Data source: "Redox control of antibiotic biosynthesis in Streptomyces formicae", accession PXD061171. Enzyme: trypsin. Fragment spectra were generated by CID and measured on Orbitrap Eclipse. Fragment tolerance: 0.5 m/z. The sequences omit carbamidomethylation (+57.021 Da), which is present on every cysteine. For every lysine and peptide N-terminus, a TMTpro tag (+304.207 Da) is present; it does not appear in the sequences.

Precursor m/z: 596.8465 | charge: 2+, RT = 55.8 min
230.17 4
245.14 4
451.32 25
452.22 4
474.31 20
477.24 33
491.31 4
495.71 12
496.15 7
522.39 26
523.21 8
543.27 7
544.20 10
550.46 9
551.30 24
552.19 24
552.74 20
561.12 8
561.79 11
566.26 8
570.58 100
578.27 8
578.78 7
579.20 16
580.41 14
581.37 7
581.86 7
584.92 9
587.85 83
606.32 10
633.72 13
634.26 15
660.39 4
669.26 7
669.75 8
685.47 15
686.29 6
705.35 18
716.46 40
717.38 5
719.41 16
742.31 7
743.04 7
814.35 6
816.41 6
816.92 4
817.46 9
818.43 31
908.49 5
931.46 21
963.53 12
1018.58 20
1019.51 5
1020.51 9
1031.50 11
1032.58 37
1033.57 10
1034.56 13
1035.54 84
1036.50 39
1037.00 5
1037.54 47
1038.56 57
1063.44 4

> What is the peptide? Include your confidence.
* GDEVLLSR [high, 99%]

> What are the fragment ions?
y6 = 716.46; b2 = 477.24; b3 = 606.32; b4 = 705.35; b5 = 818.43; b6 = 931.46; b7 = 1018.58; y2-17 = 245.14; y7-17 = 814.35; a3 = 578.27; prec-18^2+ = 587.85; y6 isotope = 717.38; b7 isotope = 1019.51

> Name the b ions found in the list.
b2, b3, b4, b5, b6 and b7.

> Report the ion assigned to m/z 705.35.
The ion b4 accounts for m/z 705.35: the first 4 residues (GDEV), charge 1+.

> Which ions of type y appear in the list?
y6.